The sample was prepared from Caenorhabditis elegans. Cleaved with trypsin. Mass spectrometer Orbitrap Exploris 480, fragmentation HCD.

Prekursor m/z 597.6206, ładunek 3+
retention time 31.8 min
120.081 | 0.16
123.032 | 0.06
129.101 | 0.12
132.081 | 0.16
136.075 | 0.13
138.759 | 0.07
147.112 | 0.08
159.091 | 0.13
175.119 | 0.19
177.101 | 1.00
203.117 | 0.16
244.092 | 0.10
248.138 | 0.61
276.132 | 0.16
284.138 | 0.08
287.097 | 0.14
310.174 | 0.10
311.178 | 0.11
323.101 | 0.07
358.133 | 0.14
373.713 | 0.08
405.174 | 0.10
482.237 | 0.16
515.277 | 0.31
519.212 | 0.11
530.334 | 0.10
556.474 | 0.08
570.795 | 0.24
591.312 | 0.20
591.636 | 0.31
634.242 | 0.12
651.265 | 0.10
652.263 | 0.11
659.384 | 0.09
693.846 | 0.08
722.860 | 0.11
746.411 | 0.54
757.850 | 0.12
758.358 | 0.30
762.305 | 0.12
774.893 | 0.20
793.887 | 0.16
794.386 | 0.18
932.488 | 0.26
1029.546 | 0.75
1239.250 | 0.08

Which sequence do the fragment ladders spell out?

In neutral form, the 3+ precursor at m/z 597.6206 has a mass of 1789.840 Da.

y ladder, read from the C-terminal end, beginning with water plus a proton (19.018):
y1 175.119: +156.101 = R
y? 530.334: +355.215 = an unresolved gap
y? 659.384: +129.050 = E
y? 746.411: +87.027 = S
y? 932.488: +186.077 = W
y? 1029.546: +97.058 = P
Gap between the last y ion and the whole peptide (MH+): 761.30 = an unresolved gap

b-ion series, N-terminus onward, starting at 1.007 (a proton):
b2 276.132: +275.125 = a gap that may be F + Q, or K + M(+15.99) (this step gives no order)
b3 405.174: +129.042 = E
b4 519.212: +114.038 = N
b5 634.242: +115.030 = D
b6 762.305: +128.063 = Q

That gives {275.125}ENDQPWSE{355.215}R; these steps do not settle the rest.

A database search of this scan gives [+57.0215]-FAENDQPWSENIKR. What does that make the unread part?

275.125: [+57.0215]-FA, 275.127 by calculation
355.215: NIK, 355.222 by calculation
Peptide mass: 1789.838 Da (calculated).

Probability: 0.85
Peaks accounted for:
177.101: a1
1029.546: y8
248.138: a2
746.411: y6
515.277: y8(2+)
758.358: y12(2+)
932.488: y7
570.795: y9-NH3(2+)
175.119: y1
794.386: y13(2+) isotope
120.081: imm(F)
276.132: b2
793.887: y13(2+)
358.133: internal-NDQ
159.091: imm(W)
634.242: b5
762.305: b6
519.212: b4
244.092: internal-EN
530.334: y4
405.174: b3
659.384: y5
373.713: y6(2+)
284.138: internal-PW
693.846: y11(2+)